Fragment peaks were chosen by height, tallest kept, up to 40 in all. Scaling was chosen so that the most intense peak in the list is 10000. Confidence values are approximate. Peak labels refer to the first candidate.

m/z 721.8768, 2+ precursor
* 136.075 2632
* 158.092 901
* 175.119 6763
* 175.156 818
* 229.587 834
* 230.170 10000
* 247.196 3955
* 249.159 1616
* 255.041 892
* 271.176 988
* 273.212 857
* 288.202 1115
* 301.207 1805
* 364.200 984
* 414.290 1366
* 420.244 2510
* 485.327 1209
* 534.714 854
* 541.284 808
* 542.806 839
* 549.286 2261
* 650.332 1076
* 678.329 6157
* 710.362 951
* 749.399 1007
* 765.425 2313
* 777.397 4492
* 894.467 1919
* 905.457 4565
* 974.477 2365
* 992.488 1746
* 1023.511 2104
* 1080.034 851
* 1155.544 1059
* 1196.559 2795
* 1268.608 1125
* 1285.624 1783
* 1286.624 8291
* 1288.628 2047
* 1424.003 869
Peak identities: 175.119 [y1 +R] | 288.202 [y2 +I] | 765.425 [y6] | 894.467 [y7 +E] | 1023.511 [y8 +E] | 420.244 [b1 +[TMT6plex]-W[Trp->Kynurenin]] | 549.286 [b2 +E] | 678.329 [b3 +E] | 777.397 [b4 +V] | 905.457 [b5 +Q] | 992.488 [b6 +S] | 1155.544 [b7 +Y] | 158.092 [y1-NH3] | 271.176 [y2-NH3] | 974.477 [b6-H2O] | 650.332 [a3] | 749.399 [a4] | 136.075 [imm Y] | 230.170 [whole tag]
Sequence: [TMT6plex]-W[Trp->Kynurenin]EEVQSYIR
Probability: 0.90
Could also be: -
Mods: a TMT 6/10/11-plex tag on the N-terminus and oxidation to kynurenine on W1 | Intensity explained: 61% | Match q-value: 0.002 | Neutral mass: 1441.739 Da

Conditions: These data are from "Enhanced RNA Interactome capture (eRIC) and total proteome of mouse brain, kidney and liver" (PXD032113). Sample from Mus musculus. Sample conditions: strain: C57BL/6J; genotype: wild type. Digestion of the proteins employed trypsin. The spectra were recorded on Orbitrap Fusion Lumos.